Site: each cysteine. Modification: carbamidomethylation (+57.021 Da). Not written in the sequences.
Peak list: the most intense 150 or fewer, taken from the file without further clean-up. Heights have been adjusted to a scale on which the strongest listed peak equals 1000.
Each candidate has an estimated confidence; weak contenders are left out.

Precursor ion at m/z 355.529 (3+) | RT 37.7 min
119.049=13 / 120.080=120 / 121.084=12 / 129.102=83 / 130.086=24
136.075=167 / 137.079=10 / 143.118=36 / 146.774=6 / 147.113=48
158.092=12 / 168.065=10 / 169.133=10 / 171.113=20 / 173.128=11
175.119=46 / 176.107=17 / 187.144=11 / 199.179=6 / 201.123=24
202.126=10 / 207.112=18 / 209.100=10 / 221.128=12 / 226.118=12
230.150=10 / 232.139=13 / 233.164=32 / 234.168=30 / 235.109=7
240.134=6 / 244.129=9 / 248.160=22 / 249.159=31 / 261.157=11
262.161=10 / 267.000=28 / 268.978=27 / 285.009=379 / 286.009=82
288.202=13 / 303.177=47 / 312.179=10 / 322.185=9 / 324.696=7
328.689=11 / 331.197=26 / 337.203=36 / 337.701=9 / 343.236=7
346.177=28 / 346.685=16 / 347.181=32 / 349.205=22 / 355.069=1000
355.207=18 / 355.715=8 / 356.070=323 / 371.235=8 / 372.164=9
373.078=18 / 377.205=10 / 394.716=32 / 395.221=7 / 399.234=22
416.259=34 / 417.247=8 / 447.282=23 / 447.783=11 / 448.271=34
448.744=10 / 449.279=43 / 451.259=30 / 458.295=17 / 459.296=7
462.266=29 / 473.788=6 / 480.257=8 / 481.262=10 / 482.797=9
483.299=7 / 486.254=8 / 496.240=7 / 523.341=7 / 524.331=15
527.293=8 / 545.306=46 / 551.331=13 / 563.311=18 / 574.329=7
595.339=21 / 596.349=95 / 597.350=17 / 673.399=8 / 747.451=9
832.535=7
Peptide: YLDKELAGR
Chance of being right: 99%
PTMs: none
Calculated mass: 1063.5662 Da
Cleavages seen: 8 of 8
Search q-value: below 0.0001
Measured neutral mass: 1063.565 Da
Identified fragments: 136.075 is imm. Y, 303.177 is y3, 545.306 is y5, 175.119 is y1, 337.203 is y6 2+, 416.259 is y4, 394.716 is y7 2+, 249.159 is a2, 451.259 is y8 2+, 399.234 is y4-NH3, 232.139 is y2, 158.092 is y1-NH3, 328.689 is y6-NH3 2+, 137.079 is imm. Y 13C, 337.701 is y6 2+ 13C, 486.254 is LDKE internal, 673.399 is y6, 527.293 is y5-H2O, 395.221 is y7 2+ 13C

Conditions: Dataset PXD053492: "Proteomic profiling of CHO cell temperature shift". Sampled organism(s): Cricetulus griseus. The sample: strain: CHO-K1 (monoclonal antibody producing); material: cells; medium: SFM-II; treatment: 37 °C (no shift). The proteins underwent trypsin digestion. Instrument = Orbitrap Eclipse; fragmentation = HCD.